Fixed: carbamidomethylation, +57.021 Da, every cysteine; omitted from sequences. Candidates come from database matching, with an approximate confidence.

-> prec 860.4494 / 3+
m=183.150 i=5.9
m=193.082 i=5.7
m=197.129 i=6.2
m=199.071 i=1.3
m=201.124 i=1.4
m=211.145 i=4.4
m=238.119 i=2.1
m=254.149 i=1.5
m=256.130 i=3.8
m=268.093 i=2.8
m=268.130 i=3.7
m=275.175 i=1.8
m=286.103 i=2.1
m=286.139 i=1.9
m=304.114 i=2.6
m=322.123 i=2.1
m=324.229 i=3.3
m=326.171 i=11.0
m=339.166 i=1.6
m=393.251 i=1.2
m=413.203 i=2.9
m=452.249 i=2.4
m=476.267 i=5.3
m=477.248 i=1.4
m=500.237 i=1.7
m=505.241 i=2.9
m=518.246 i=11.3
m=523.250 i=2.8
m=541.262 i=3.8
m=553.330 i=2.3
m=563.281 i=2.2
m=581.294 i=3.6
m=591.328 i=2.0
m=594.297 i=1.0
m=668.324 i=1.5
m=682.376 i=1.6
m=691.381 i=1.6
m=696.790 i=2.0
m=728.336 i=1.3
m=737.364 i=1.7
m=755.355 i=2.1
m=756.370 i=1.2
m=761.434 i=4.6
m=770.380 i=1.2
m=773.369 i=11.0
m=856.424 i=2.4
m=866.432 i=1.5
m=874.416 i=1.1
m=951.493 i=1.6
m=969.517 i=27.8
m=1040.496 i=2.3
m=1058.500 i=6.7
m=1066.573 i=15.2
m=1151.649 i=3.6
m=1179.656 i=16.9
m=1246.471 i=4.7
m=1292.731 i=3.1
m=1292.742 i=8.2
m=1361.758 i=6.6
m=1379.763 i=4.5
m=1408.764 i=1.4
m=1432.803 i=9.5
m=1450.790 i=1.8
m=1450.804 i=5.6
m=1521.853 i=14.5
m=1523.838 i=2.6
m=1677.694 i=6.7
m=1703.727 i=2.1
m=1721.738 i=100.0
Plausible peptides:
1) KLGHSEFGLPILSAAPSTPGTPVESS, probability 0.99
Mods: none
Formula: C115H183N29O38
Theoretical neutral mass: 2578.3279 Da
Bond coverage: 13 of 25
Source protein: Biotin carboxylase (SMACR_09567, A0A8S8ZG96)
Species: Sordaria macrospora
Measured neutral mass: 2578.326 Da
Peptide ends: one end was not made by the enzyme
Order not fixed by the main ion series: K1-G8, P16-S17, P19-T21, P22-V23
Fragment assignments: 193.08 is y2; 322.12 is y3; 518.25 is y5; 773.37 is y8; 874.42 is y9; 1058.50 is y11; 856.42 is b8; 969.52 is b9; 1066.57 is b10; 1179.66 is b11; 1292.73 is b12; 1379.76 is b13; 1450.80 is b14; 1521.85 is b15; 761.43 is b15(2+); 304.11 is y3-H2O; 500.24 is y5-H2O; 755.36 is y8-H2O; 1040.50 is y11-H2O; 951.49 is b9-H2O; 1361.76 is b13-H2O; 1432.80 is b14-H2O; 183.15 is int(LP-CO); 197.13 is int(PV); 201.12 is int(LS); 211.15 is int(LP); 238.12 is int(APS-H2O); 256.13 is int(APS); 268.13 is int(PST-H2O); 286.14 is int(PST); 324.23 is int(LPI); 326.17 is int(PVE); 413.20 is int(PVES); 452.25 is int(PGTPV); 541.26 is int(PSTPGT); 581.29 is int(PGTPVE)

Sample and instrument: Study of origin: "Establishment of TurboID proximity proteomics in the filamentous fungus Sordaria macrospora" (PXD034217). Source organism: Sordaria macrospora. Sample conditions: material: mycelium; medium: Sordaria Westergaard's medium with 50 nM biotin and 40 mg/L arginine; time: 4 days growth; treatment: biotin boost 10 µM, 30 min; extract: biotin affinity purification (Strep-Tactin). Peptides were produced with trypsin as the protease. Spectrometer: Q Exactive HF. Processing: isotope clusters collapsed and converted to charge 1; other peaks left as measured.